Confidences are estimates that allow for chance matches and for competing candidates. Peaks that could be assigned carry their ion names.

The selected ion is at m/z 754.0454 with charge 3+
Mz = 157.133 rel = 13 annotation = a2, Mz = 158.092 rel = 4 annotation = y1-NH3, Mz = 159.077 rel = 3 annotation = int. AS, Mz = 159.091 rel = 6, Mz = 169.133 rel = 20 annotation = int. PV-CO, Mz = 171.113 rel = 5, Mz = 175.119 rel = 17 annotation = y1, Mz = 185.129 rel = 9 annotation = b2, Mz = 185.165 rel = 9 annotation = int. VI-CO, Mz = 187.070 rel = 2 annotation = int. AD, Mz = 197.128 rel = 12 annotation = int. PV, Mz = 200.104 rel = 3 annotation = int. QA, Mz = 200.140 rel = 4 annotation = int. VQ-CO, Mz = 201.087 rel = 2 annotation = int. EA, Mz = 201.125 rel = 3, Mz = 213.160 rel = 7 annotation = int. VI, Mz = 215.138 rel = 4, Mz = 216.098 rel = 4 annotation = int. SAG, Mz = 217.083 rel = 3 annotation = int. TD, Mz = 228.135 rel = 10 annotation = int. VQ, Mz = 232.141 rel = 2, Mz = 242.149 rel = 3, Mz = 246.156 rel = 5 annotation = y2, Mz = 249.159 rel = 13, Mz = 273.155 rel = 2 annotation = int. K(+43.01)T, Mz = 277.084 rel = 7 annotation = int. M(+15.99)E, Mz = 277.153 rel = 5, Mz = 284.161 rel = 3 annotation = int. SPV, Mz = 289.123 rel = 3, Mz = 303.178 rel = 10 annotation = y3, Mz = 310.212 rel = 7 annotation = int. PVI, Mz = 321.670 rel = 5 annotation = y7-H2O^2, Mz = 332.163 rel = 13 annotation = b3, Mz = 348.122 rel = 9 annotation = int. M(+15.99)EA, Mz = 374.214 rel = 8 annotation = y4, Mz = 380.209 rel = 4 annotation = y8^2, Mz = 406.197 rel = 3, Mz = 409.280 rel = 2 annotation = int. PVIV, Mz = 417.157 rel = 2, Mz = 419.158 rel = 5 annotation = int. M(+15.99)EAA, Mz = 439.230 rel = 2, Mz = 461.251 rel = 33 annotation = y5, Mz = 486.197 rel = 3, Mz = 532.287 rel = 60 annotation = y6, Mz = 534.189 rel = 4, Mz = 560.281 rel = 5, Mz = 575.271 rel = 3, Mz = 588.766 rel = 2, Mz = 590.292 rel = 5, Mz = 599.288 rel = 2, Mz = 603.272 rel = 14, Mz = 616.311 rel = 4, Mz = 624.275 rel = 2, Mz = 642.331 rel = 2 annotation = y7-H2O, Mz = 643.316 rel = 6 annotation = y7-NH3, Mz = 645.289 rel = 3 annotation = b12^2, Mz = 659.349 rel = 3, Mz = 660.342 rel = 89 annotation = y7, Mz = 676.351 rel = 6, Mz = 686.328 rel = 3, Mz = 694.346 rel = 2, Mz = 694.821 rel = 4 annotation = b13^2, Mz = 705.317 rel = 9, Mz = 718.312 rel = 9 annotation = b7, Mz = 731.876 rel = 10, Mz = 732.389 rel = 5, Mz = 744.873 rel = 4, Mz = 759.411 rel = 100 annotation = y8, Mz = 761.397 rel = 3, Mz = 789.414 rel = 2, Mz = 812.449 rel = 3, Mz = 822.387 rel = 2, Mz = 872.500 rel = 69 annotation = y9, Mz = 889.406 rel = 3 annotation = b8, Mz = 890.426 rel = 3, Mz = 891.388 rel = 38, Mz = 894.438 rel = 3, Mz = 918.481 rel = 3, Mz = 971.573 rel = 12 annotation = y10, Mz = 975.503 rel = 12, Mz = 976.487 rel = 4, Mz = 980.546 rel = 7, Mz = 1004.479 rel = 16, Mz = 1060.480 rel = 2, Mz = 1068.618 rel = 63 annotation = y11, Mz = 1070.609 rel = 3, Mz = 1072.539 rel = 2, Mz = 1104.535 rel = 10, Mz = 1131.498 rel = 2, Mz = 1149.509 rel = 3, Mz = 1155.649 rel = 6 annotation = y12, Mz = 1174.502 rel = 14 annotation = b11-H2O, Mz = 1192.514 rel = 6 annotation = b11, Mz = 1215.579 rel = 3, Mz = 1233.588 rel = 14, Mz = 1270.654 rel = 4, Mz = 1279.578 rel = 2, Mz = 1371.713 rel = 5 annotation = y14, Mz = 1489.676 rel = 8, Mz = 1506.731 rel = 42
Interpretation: AIM(+15.99)EAADK(+43.01)TDSPVIVQASAGAR (prob. 90%)
PTMs: oxidation on M3 and carbamylation on K8 | Matched intensity: 68% | Cleavages seen: 16 of 21 | Species: Pseudomonas aeruginosa

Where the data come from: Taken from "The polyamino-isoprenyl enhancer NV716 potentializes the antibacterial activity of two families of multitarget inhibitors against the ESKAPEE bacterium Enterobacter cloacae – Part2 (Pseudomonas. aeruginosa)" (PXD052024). Sample: Pseudomonas aeruginosa BWHPSA046. The sample: strain: PAO1; material: total cell lysate; extract: streptavidin enrichment of desthiobiotin-clicked proteins. Digest: trypsin. Instrument for these spectra: Q Exactive Plus. Multiply charged fragments may be listed at their singly charged m/z, since the data were charge-deconvoluted.